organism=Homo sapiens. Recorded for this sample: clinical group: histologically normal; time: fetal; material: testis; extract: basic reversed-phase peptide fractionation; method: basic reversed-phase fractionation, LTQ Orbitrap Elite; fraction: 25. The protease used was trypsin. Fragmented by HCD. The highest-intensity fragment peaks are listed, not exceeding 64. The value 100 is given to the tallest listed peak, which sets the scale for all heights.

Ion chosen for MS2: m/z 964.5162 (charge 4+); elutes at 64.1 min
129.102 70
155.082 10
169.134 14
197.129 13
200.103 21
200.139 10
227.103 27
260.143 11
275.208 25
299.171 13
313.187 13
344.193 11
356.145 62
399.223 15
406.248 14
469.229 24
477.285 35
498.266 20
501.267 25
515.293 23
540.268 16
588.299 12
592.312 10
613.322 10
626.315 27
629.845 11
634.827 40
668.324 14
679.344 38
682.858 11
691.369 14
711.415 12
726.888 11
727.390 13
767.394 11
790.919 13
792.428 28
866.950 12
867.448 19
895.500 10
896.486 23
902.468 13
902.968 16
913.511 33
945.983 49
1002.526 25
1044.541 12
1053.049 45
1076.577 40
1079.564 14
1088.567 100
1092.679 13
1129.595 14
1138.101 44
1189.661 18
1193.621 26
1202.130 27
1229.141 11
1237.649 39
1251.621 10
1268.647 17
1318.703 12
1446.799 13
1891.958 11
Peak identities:
275.208	y2 +KK
406.248	y3 +M
477.285	y4 +A
592.312	y5 +D
679.344	y6 +S
792.428	y7 +I
1076.577	y10 +GNI
1189.661	y11 +I
1318.703	y12 +E
1446.799	y13 +K
866.950	y16++ +NGD
902.468	y17++ +A
945.983	y18++ +S
1002.526	y19++ +I
1053.049	y20++ +T
1088.567	y21++ +A
1138.101	y22++ +V
1202.130	y23++ +Q
1237.649	y24++ +A
515.293	b4
711.415	b6 +PV
913.511	b8 +TT
1268.647	b11 +PEE
634.827	b11++
691.369	b12++ +I
726.888	b13++ +A
790.919	b14++ +Q
129.102	y1-H2O
1044.541	y20-NH3++
1079.564	y21-H2O++
1129.595	y22-NH3++
1193.621	y23-NH3++
1229.141	y24-NH3++
498.266	b4-NH3
895.500	b8-H2O
896.486	b8-NH3
1251.621	b11-NH3
626.315	b11-NH3++
682.858	b12-NH3++
169.134	int PV-CO
197.129	int PV
200.103	int AQ
227.103	int PE
260.143	int MK
299.171	int AQV
313.187	int SKP
344.193	int QSK
356.145	int PEE
399.223	int PVTT
469.229	int PEEI
540.268	int PEEIA
668.324	int PEEIAQ
727.390	b13++ isotope
867.448	y16++ isotope
902.968	y17++ isotope
Proposed peptide: [Carbamyl]-KQSKPVTTPEEIAQVATISANGDKEIGNIISDAMKK
Estimated confidence: fairly confident
Elemental formula: C164H280N46O58S
Calculated monoisotopic mass: 3854.0095 Da
Mass error: +6.8 ppm
Intensity explained: 92%
From protein: 60 kDa heat shock protein, mitochondrial (HSPD1, P10809)
Measured neutral mass: 3854.036 Da
Order not shown by the fragments: K1-K4, P5-V6, P9-E11, N21-D23, G27-I29